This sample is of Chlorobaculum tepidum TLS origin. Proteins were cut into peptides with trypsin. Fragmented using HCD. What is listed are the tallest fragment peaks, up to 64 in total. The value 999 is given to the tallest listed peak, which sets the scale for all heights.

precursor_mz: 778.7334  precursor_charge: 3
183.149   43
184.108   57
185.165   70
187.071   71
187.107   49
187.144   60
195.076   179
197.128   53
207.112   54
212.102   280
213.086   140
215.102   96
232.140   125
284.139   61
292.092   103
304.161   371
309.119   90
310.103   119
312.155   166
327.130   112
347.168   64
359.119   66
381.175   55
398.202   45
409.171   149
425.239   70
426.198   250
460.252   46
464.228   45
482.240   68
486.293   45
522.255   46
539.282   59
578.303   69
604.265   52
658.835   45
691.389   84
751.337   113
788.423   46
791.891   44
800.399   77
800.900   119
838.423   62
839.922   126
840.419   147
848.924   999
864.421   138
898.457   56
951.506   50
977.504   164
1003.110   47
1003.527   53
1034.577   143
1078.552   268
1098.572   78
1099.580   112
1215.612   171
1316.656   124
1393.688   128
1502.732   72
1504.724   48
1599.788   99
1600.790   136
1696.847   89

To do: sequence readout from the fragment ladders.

A neutral mass of 2333.178 Da follows from the precursor at m/z 778.7334 with charge 3+.

y ladder (C-terminus first), start = water + proton (19.018):
y2 304.161: +285.143 = a gap that could be E + R, or V + W
y? 604.265: +300.104 = a gap that could be H + Y, or N + W
y? 751.337: +147.072 = F
y? 864.421: +113.084 = L/I
y? 977.504: +113.083 = L/I
y? 1078.552: +101.048 = T
y? 1215.612: +137.060 = H
y? 1316.656: +101.044 = T
y? 1502.732: +186.076 = W
y? 1599.788: +97.056 = P
y? 1696.847: +97.059 = P
Intact peptide (MH+) less the final y ion: 637.34 = a gap, not read here

b-ion ladder, read starting at the N-terminus, from a single proton (1.007):
b2 212.102: +211.095 = a gap that could be N + P
b3 327.130: +115.028 = D
b4 426.198: +99.068 = V
b5 539.282: +113.084 = L/I

Between the cleavages of b 539.282 and y 1696.847, by the precursor mass: 99.06 = V

These steps get as far as [211.095]DVLVPPWTHTLLF[300.104][285.143], leaving the gaps open. Leu and Ile weigh the same, so both are written L.

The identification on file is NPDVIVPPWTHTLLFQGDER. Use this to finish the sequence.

- NP: calculated 211.096, observed 211.095
- QGD: calculated 300.107, observed 300.104
- ER: calculated 285.144, observed 285.143
Its calculated mass is 2333.180 Da, and the precursor gives 2333.178.

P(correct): 99%
Identified fragments: {"a2": 184.108, "int(DV-CO)": 187.107, "b2-NH3": 195.076, "int(VP)": 197.128, "b2": 212.102, "int(PD)": 213.086, "int(DV)": 215.102, "int(PW)": 284.139, "y2": 304.161, "b3-H2O": 309.119, "b3-NH3": 310.103, "int(PDV)": 312.155, "b3": 327.130, "a4": 398.202, "b4-NH3": 409.171, "int(PDVI)": 425.239, "b4": 426.198, "int(PPWT)": 482.240, "b5-NH3": 522.255, "b5": 539.282, "y5": 604.265, "y11^2": 658.835, "y6": 751.337, "y13-NH3^2": 791.891, "y13^2": 800.399, "y13^2 M+1": 800.900, "y14-H2O^2": 839.922, "y14-NH3^2": 840.419, "y14^2": 848.924, "y7": 864.421, "y15^2": 898.457, "y8": 977.504, "y9": 1078.552, "y10": 1215.612, "y11": 1316.656, "y12": 1502.732, "y13": 1599.788, "y13 M+1": 1600.790, "y14": 1696.847}